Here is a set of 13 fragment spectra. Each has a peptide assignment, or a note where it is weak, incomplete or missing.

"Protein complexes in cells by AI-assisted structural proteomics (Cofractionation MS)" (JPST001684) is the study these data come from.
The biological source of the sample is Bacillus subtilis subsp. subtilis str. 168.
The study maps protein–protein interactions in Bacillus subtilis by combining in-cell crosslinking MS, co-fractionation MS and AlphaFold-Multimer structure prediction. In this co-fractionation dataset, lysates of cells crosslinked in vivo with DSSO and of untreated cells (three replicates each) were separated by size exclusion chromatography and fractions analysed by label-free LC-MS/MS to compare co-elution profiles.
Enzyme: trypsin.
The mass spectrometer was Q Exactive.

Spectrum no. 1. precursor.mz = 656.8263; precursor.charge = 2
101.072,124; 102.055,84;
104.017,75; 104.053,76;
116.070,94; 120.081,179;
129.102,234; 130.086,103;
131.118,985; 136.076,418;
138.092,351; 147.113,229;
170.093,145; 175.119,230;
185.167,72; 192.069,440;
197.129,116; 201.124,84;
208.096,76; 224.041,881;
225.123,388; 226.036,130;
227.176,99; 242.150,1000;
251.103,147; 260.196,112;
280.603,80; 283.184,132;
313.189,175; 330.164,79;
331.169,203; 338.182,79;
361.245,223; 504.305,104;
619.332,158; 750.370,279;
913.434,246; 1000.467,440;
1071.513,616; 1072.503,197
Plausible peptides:
1. LQASYMDE[Methyl]TLK (0.85)
Source protein: Acetyl-coenzyme A carboxylase carboxyl transferase subunit alpha (accA, O34847) | Location: 277-287 | Taxon: Bacillus subtilis | Order taken from the database: L1-Q2
Assignments: 242.150 [b2], 1071.513 [y9], 1000.467 [y8], 136.076 [imm(Y)], 225.123 [b2-NH3], 750.370 [y6], 913.434 [y7], 129.102 [y1-H2O], 147.113 [y1], 361.245 [y3], 313.189 [b3], 619.332 [y5], 251.103 [int(SY)], 101.072 [imm(Q)], 260.196 [y2], 504.305 [y4], 130.086 [y1-NH3], 104.053 [imm(M)]

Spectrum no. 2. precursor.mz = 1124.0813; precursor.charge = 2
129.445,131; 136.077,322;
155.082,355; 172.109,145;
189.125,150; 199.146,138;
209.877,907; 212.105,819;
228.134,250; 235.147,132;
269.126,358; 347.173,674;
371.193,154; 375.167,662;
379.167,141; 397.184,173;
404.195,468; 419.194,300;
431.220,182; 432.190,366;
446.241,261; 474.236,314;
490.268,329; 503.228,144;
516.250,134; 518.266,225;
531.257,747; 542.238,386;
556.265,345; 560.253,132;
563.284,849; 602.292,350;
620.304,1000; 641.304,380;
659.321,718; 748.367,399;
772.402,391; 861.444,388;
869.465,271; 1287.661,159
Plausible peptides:
1. VVGDFPIETDTLVIGAGPGGYVA (0.90)
Source protein: Dihydrolipoyl dehydrogenase (pdhD, P21880) | Location: 2-24 | Taxon: Bacillus subtilis | Order taken from the database: G3-D4, P6-L12, G15-A16, P18-Y21, V22-A23
Assignments: 620.304 [y7], 563.284 [y6], 212.105 [int(GPG)], 375.167 [int(PGGY)], 748.367 [y9], 861.444 [y10], 269.126 [int(GPGG)], 556.265 [int(PIETD)], 490.268 [a5], 136.077 [imm(Y)], 474.236 [int(PGGYV)], 419.194 [int(VGDF)], 518.266 [b5], 431.220 [int(TDTL)], 1287.661 [b12], 371.193 [b4], 189.125 [y2], 199.146 [b2]

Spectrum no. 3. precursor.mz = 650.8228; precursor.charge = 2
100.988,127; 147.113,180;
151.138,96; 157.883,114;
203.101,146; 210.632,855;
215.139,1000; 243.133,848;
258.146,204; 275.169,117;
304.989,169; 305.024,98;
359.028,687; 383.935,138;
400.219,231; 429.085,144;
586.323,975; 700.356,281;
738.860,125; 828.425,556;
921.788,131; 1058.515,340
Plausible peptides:
1. IETEGANPAE[Methyl]QK (0.90)
Source protein: Lipoamide acyltransferase component of branched-chain alpha-keto acid dehydrogenase complex (bfmBB, P37942) | Location: 77-88 | Taxon: Bacillus subtilis | Order taken from the database: I1-E2, T3-E4, G5-A6, P8-E10
Assignments: 215.139 [a2], 586.323 [y5], 243.133 [b2], 828.425 [y8], 1058.515 [y10], 700.356 [y6], 400.219 [y3-H2O], 258.146 [y2-NH3], 147.113 [y1], 275.169 [y2]

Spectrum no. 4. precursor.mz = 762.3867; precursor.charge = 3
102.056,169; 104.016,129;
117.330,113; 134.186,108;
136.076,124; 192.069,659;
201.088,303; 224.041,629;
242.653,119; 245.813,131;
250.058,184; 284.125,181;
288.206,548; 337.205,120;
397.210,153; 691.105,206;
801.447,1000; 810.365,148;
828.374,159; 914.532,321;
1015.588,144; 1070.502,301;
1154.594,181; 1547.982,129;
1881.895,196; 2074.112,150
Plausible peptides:
1. LASHSC[+71.0371]GTIEAETIN[+0.9840]GLIDLR (0.75)
Assignments: 801.447 [y7], 288.206 [y2], 914.532 [y8], 1070.502 [b10], 102.056 [imm(E)], 828.374 [b8], 810.365 [b8-H2O], 1015.588 [y9]

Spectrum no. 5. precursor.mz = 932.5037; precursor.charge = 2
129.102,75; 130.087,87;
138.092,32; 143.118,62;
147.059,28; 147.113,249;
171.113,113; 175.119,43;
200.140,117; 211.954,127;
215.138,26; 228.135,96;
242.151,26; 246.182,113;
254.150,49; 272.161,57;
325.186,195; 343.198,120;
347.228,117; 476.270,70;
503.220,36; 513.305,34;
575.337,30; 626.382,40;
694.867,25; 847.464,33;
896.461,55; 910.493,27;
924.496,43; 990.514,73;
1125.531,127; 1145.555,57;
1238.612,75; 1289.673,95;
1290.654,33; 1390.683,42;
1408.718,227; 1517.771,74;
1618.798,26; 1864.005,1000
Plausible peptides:
1. VATAIGLLGGDIGEVETVK, carrying a sodium ion in place of a proton (+21.982 Da) at an undetermined site (0.90)
Source protein: NAD-dependent malic enzyme 1 (mleA, P54572) | Location: 24-42 | Taxon: Bacillus subtilis
Assignments: 1864.005 [precursor], 147.113 [y1], 1408.718 [y14], 325.186 [b4-H2O], 1125.531 [y11], 343.198 [b4], 347.228 [y3], 171.113 [b2], 246.182 [y2], 228.135 [int(LGG)], 1289.673 [b14], 130.087 [y1-NH3], 1238.612 [y12], 129.102 [y1-H2O], 1517.771 [b16], 990.514 [b11], 476.270 [y4], 143.118 [a2], 272.161 [b3], 254.150 [b3-H2O], 626.382 [b7], 513.305 [b6], 847.464 [y17++], 575.337 [y5], 242.151 [int(AIG)], 1618.798 [b17]

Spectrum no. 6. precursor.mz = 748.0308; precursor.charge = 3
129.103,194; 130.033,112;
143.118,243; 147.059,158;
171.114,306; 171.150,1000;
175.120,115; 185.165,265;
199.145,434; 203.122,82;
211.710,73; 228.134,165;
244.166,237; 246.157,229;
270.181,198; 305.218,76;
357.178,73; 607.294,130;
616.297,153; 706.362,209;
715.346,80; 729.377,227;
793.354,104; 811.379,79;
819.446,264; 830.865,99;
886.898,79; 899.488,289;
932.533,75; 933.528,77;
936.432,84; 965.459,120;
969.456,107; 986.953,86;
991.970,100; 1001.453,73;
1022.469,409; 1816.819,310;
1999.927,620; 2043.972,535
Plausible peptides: no reliable match

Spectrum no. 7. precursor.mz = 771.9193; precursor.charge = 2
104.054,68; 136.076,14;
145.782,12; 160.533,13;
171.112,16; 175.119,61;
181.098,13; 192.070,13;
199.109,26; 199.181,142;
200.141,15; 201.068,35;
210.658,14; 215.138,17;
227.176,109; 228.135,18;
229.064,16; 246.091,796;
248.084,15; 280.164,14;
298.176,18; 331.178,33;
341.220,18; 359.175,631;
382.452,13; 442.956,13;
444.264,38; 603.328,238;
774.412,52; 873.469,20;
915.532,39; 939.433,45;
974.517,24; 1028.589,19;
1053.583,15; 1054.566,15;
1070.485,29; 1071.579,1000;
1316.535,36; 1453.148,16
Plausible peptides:
1. MNLIPTVIE[Methyl]QTNR (0.85)
Source protein: ATP-dependent Clp protease proteolytic subunit (clpP, P80244) | Location: 1-13 | Taxon: Bacillus subtilis | Order taken from the database: M1-N2, T6-V7, I8-N12
Assignments: 1071.579 [y9], 246.091 [b2], 359.175 [b3], 199.181 [int(LI-CO)], 227.176 [int(LI)], 104.054 [imm(M)], 175.119 [y1], 774.412 [y6], 331.178 [a3], 199.109 [int(PT)], 974.517 [y8], 341.220 [int(NLI)], 298.176 [int(PTV)], 228.135 [int(NL)], 229.064 [b2-NH3], 171.112 [int(PT-CO)], 200.141 [int(NL-CO)], 280.164 [int(PTV-H2O)], 181.098 [int(PT-H2O)]

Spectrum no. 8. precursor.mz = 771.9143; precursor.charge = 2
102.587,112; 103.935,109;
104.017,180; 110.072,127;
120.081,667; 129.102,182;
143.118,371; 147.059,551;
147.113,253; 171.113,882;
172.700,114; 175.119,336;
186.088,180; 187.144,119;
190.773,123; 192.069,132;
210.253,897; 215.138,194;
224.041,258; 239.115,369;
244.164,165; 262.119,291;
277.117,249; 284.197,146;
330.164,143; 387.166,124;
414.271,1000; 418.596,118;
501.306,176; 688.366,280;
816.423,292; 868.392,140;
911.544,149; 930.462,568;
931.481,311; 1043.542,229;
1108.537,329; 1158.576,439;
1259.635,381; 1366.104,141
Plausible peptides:
1. VALTDLNQGDEIVR (0.90)
Source protein: Probable galactarate dehydratase (L-threo-forming) (garD, P42240) | Location: 53-66 | Taxon: Bacillus subtilis | Order taken from the database: V1-A2, G9-V13
Assignments: 171.113 [b2], 930.462 [y8], 1158.576 [y10], 1259.635 [y11], 143.118 [a2], 175.119 [y1], 816.423 [y7], 688.366 [y6], 1043.542 [y9], 284.197 [b3], 330.164 [int(LTD)]

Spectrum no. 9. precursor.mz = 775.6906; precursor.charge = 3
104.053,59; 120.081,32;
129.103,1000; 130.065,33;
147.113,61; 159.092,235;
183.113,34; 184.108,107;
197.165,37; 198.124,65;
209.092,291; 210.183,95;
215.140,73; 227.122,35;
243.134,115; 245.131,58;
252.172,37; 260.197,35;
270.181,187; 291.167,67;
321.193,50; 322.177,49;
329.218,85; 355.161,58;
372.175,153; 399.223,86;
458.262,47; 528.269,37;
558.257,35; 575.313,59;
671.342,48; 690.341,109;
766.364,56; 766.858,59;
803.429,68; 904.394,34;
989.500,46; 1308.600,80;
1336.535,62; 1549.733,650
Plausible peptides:
1. RTVC[+71.0371]EEN[+0.9840]ATMEWIDGNIGSK (0.75)
2. RTVC[+71.0371]EENATMEWIDGNIGSK via the M+1 peak (0.05)
Deamidation and a 13C precursor both add about 1 Da.
Assignments under the best match: 129.103 [y1-H2O], 159.092 [imm(W)], 690.341 [y7], 803.429 [y8], 291.167 [y3], 1336.535 [b11], 147.113 [y1], 104.053 [imm(M)], 575.313 [y6], 989.500 [y9], 904.394 [b7]

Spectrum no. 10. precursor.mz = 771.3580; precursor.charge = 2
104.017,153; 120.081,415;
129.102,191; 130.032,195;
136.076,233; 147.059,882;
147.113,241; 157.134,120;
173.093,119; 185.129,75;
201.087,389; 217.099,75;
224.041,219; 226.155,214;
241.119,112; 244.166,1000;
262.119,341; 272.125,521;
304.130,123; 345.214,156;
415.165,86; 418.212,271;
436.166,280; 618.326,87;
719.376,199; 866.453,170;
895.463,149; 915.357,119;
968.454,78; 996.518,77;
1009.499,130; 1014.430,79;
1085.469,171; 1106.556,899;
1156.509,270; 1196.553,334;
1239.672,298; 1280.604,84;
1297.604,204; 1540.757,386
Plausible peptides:
1. FNC[+71.0371]PE[+14.0157]FTSLC[+71.0371]PK (0.40)
Assignments: 244.166 [y2], 1106.556 [y9], 120.081 [imm(F)], 262.119 [b2], 436.166 [b3], 418.212 [y3], 147.113 [y1], 226.155 [y2-H2O], 719.376 [y6], 129.102 [y1-H2O], 1009.499 [y8], 241.119 [int(PE[+14.0157])], 618.326 [y5], 415.165 [int(C[+71.0371]PE[+14.0157])], 1280.604 [y10]

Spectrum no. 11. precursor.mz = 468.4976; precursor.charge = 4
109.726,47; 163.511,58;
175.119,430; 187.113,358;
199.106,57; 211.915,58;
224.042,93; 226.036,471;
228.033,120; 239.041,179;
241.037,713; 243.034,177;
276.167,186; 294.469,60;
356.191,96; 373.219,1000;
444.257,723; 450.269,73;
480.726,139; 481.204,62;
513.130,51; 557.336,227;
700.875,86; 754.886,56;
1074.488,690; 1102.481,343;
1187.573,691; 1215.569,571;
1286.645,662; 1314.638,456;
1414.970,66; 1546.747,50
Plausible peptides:
1. INPESPNIQAIVIAPTR plus a calcium ion in place of two protons (+37.947 Da), site not determined (0.40)
Assignments: 373.219 [y3], 444.257 [y4], 1187.573 [a11], 1074.488 [a10], 1286.645 [a12], 1215.569 [b11], 1314.638 [b12], 175.119 [y1], 187.113 [y3++], 1102.481 [b10], 557.336 [y5], 276.167 [y2], 356.191 [y3-NH3]

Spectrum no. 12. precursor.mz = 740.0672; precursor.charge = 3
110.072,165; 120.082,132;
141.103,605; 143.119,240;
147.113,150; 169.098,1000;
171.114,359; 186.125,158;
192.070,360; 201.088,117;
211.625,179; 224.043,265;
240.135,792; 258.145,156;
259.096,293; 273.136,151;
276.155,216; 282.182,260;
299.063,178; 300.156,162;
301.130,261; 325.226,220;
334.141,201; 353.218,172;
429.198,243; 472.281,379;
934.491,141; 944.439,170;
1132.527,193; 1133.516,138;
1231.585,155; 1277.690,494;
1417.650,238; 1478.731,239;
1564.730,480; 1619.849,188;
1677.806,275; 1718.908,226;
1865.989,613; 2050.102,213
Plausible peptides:
1. APAIFVVQN[Deamidated]NRYAISTPVEK (0.70)
2. APAIFVVQ[Deamidated]NNRYAISTPVEK (0.10)
3. APAIFVVQNN[Deamidated]RYAISTPVEK (0.10)
These differ only in where the modification sits.
Source protein: Pyruvate dehydrogenase E1 component subunit alpha (pdhA, P21881) | Location: 196-215 | Taxon: Bacillus subtilis
Assignments under the best match: 169.098 [b2], 240.135 [b3], 1865.989 [y16], 141.103 [a2], 1277.690 [y11], 472.281 [y4], 282.182 [int(PAI)], 1718.908 [y15], 325.226 [a4], 276.155 [y2], 2050.102 [y18], 1619.849 [y14], 353.218 [b4], 258.145 [y2-H2O], 147.113 [y1], 120.082 [imm(F)]

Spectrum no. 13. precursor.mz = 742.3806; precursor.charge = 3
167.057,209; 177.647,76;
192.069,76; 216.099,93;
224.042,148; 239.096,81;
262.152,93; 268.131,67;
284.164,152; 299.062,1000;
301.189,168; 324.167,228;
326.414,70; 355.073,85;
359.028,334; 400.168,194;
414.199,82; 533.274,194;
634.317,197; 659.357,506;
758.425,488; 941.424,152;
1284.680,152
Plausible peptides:
1. GGPGMPEMLAPTSQIVGMGLGPK (0.60)
Assignments: 659.357 [y7], 758.425 [y8], 400.168 [b5], 301.189 [y3], 284.164 [y3-NH3], 941.424 [b10], 414.199 [int(PTSQ)]